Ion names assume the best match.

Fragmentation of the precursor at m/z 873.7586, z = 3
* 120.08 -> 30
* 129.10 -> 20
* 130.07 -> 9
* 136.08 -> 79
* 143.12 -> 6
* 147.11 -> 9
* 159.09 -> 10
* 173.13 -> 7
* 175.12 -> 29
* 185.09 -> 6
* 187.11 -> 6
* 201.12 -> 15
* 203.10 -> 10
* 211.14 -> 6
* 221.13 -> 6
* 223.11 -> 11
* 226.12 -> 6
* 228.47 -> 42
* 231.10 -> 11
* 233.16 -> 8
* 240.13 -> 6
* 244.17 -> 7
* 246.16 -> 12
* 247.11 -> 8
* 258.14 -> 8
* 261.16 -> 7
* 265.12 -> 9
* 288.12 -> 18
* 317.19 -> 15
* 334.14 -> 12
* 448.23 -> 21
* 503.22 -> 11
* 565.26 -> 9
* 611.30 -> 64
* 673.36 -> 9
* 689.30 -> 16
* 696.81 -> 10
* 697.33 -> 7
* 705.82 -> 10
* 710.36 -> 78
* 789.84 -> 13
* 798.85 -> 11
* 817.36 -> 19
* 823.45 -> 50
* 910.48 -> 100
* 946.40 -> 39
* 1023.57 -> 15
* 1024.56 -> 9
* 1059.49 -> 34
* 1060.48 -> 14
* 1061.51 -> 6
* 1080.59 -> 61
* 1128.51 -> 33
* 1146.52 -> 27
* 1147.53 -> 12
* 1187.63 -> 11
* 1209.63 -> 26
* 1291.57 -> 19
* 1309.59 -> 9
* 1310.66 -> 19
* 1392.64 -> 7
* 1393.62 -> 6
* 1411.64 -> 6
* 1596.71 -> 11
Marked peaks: immonium Y at 136.08; immonium W at 159.09; internal-LS-CO at 173.13; y1 at 175.12; b2-H2O at 185.09; internal-LS at 201.12; b2 at 203.10; internal-TE at 231.10; internal-GLS-H2O at 240.13; y2 at 246.16; internal-TY-H2O at 247.11; internal-GLS at 258.14; internal-TY at 265.12; internal-TEG at 288.12; y3 at 317.19; y4 at 448.23; b4 at 503.22; y5 at 611.30; b5 at 689.30; b11-H2O^2 at 696.81; b11^2 at 705.82; y6 at 710.36; b13-H2O^2 at 789.84; b13^2 at 798.85; b6 at 817.36; y7 at 823.45; y8 at 910.48; b7 at 946.40; y9 at 1023.57; b8 at 1059.49; y10 at 1080.59; b9-H2O at 1128.51; b9 at 1146.52; y11 at 1209.63; b10-H2O at 1291.57; b10 at 1309.59; y12 at 1310.66; b11-H2O at 1392.64; b11-NH3 at 1393.62; b13 at 1596.71
Top candidate: TTYHWQELSYTEGLSLVYMAAR
Probability: 0.99
Also possible: nothing close
Modifications: none; Calculated monoisotopic mass: 2618.2475 Da; Share of listed intensity explained: 78%; From protein: Ribosome assembly protein METTL17, mitochondrial (METTL17, Q9H7H0); Order not fixed by the main ion series: Y3-H4

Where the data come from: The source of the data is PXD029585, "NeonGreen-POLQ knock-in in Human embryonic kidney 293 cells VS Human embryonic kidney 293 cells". Derived from Homo sapiens. Conditions of this sample: strain: HEK-293T; material: nuclear extract; extract: mNeonGreen-Trap immunoprecipitation. Digested with trypsin. Spectra were acquired by HCD fragmentation; the instrument was Orbitrap Exploris 480.